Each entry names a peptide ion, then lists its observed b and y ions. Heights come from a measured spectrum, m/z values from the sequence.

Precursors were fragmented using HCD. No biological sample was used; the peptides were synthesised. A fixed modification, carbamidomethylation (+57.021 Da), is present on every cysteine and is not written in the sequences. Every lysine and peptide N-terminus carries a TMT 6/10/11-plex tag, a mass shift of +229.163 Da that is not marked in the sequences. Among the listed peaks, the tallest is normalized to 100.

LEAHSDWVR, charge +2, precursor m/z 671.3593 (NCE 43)
175.12   100 (y1)
274.19   13 (y2)
340.70   22 (b4²⁺)
343.25   31 (b1)
384.22   7 (b5²⁺)
441.73   73 (b6²⁺)
460.27   93 (y3)
472.30   61 (b2)
534.77   4 (b7²⁺)
543.33   54 (b3)
575.29   8 (y4)
584.30   3 (b8²⁺)
662.33   11 (y5)
680.39   17 (b4)
767.42   5 (b5)
799.38   5 (y6)
870.42   19 (y7)
882.45   39 (b6)
999.46   10 (y8)
1068.53   3 (b7)

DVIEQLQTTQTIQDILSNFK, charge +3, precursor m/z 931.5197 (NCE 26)
376.28   43 (y1)
444.27   2 (b2)
523.34   37 (y2)
533.31   2 (y7²⁺)
557.35   16 (b3)
597.34   5 (y8²⁺)
637.39   46 (y3)
653.88   2 (y9²⁺)
686.39   14 (b4)
724.42   100 (y4)
814.45   24 (b5)
837.50   76 (y5)
927.53   37 (b6)
950.59   19 (y6)
1055.59   41 (b7)
1065.61   30 (y7)
1156.64   22 (b8)
1193.67   46 (y8)
1257.69   16 (b9)
1306.76   12 (y9)
1385.75   13 (b10)
1407.80   12 (y10)
1486.80   11 (b11)
1535.86   3 (y11)
1599.88   6 (b12)
1636.91   2 (y12)

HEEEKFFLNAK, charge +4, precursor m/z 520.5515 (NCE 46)
184.12   13 (b1²⁺)
248.64   26 (b2²⁺)
313.16   58 (b3²⁺)
367.23   82 (b1)
371.21   63 (b5³⁺)
376.28   81 (y1)
377.68   46 (b4²⁺)
420.23   2 (b6³⁺)
447.31   58 (y2)
496.27   38 (b2)
556.31   100 (b5²⁺)
561.36   71 (y3)
625.31   31 (b3)
629.85   29 (b6²⁺)
674.44   15 (y4)
703.38   7 (b7²⁺)
754.36   22 (b4)
821.51   2 (y5)

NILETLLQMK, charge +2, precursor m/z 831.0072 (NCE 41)
344.21   100 (b1)
376.28   42 (y1)
457.30   62 (b2)
507.32   36 (y2)
570.38   39 (b3)
635.37   27 (y3)
699.42   44 (b4)
748.46   21 (y4)
800.47   46 (b5)
861.54   9 (y5)
913.56   26 (b6)
962.59   11 (y6)
1026.64   13 (b7)
1091.63   8 (y7)
1154.70   7 (b8)
1204.72   6 (y8)
1285.74   1 (b9)
1317.80   2 (y9)

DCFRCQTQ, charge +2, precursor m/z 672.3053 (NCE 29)
147.08   43 (y1)
248.12   49 (y2)
345.20   100 (b1)
376.18   3 (y3)
404.70   43 (b4²⁺)
484.72   26 (b5²⁺)
505.23   21 (b2)
536.21   9 (y4)
548.75   42 (b6²⁺)
599.27   92 (b7²⁺)
652.30   18 (b3)
692.31   7 (y5)
808.40   6 (b4)
839.38   7 (y6)
968.43   3 (b5)
999.41   36 (y7)
1096.49   4 (b6)
1197.53   3 (b7)

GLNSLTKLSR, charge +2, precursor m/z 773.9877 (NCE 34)
175.12   82 (y1)
262.15   21 (y2)
287.19   100 (b1)
375.24   15 (y3)
400.28   40 (b2)
514.32   54 (b3)
574.35   8 (y8²⁺)
586.87   36 (b7²⁺)
601.35   57 (b4)
643.42   16 (b8²⁺)
686.93   22 (b9²⁺)
714.43   31 (b5)
732.49   16 (y4)
815.48   39 (b6)
833.54   22 (y5)
946.62   12 (y6)
1033.66   29 (y7)
1147.70   37 (y8)
1172.74   11 (b7)
1260.78   11 (y9)

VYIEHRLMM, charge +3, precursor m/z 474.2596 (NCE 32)
150.06   18 (y1)
281.10   4 (y2)
329.24   36 (b1)
344.18   13 (y5²⁺)
436.25   3 (b5²⁺)
492.30   100 (b2)
514.30   58 (b6²⁺)
550.28   21 (y4)
570.84   24 (b7²⁺)
605.39   38 (b3)
636.36   20 (b8²⁺)
687.34   59 (y5)
734.43   27 (b4)
816.39   39 (y6)
871.49   3 (b5)
929.47   3 (y7)
1092.53   3 (y8)

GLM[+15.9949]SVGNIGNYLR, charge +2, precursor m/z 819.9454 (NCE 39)
175.12   100 (y1)
287.19   74 (b1)
288.20   13 (y2)
400.28   61 (b2)
451.27   8 (y3)
547.31   11 (b3)
565.31   5 (y4)
622.33   22 (y5)
634.34   9 (b4)
733.41   10 (b5)
735.41   12 (y6)
790.43   5 (b6)
849.46   8 (y7)
904.48   14 (b7)
906.48   33 (y8)
1005.55   31 (y9)
1017.56   3 (b8)
1074.58   5 (b9)
1092.58   33 (y10)
1188.62   4 (b10)

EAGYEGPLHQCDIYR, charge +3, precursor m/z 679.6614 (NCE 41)
175.12   89 (y1)
338.18   11 (y2)
359.21   26 (b1)
430.25   12 (b2)
451.27   59 (y3)
487.27   59 (b3)
566.29   8 (y4)
650.33   58 (b4)
726.32   28 (y5)
779.38   51 (b5)
836.40   100 (b6)
854.38   54 (y6)
933.45   14 (b7)
991.44   37 (y7)
1046.54   12 (b8)
1104.53   11 (y8)